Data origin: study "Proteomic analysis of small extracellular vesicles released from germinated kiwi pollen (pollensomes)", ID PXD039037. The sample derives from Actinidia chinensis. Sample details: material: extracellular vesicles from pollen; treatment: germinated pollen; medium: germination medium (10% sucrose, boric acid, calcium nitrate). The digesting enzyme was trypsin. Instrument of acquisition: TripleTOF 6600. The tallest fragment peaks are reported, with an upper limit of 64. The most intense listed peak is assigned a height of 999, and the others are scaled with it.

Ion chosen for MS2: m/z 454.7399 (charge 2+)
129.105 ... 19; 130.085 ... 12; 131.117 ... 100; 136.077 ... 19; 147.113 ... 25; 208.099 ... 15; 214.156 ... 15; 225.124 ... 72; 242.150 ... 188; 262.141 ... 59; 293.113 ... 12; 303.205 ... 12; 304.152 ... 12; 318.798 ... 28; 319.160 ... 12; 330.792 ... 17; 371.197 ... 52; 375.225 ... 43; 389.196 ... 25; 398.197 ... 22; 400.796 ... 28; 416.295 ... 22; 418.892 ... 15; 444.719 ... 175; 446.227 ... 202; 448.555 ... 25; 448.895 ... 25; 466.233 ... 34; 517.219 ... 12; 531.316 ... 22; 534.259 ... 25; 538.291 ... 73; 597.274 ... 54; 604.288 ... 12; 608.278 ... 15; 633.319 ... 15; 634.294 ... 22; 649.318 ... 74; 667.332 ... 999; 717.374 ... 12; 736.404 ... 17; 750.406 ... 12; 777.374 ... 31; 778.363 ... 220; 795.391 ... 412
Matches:
  LQEYLDK	0.99
Precursor error: +0.2 ppm | Backbone bonds with an ion: 6 of 6 | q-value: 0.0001 | Observed mass: 907.465 Da
Interpreted peaks:
mz,ion
147.113,y1
262.141,y2
375.225,y3
538.291,y4
667.332,y5
795.391,y6
398.197,y6++
242.150,b2
371.197,b3
534.259,b4
130.085,y1-NH3
649.318,y5-H2O
777.374,y6-H2O
778.363,y6-NH3
389.196,y6-H2O++
225.124,b2-NH3
214.156,a2
446.227,parent-NH3++
293.113,internal-EY
136.077,Y immonium